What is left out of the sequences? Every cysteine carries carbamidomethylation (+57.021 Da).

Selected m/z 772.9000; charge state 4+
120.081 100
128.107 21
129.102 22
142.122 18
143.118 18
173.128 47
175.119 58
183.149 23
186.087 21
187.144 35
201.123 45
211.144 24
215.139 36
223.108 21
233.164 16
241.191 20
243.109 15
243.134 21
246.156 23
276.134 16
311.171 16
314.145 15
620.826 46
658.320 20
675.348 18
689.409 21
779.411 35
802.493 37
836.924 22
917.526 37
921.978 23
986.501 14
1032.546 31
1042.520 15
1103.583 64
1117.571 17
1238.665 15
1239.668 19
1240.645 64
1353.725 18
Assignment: ITNAGAFISLEEGIDGFLHADDISWIKR
Reliability: 99%
Formula: C140H214N36O43; Explained intensity: 76%; Protein: Cytidylate kinase (cmk, Q73KY7); Organism: Treponema denticola; Neutral mass: 3087.571 Da
Peak identities:
120.081  immonium F
173.128  internal-IS-CO
175.119  y1
186.087  internal-NA
187.144  a2
201.123  internal-IS
215.139  b2
243.109  internal-NAG
243.134  internal-LE
276.134  internal-GAF
311.171  b3-H2O
314.145  internal-NAGA
620.826  y10++
658.320  b7-NH3
675.348  b7
689.409  y5
779.411  y13++
802.493  y6
836.924  y14++
917.526  y7
921.978  y16++
986.501  y17++
1032.546  y8
1103.583  y9
1240.645  y10
1353.725  y11

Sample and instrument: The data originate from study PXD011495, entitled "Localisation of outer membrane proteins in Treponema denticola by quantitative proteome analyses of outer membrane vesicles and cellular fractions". The biological material was derived from Treponema denticola ATCC 35405. Recorded for this sample: strain: ATCC 35405. Proteins were proteolysed with trypsin. Acquisition was done on Q Exactive.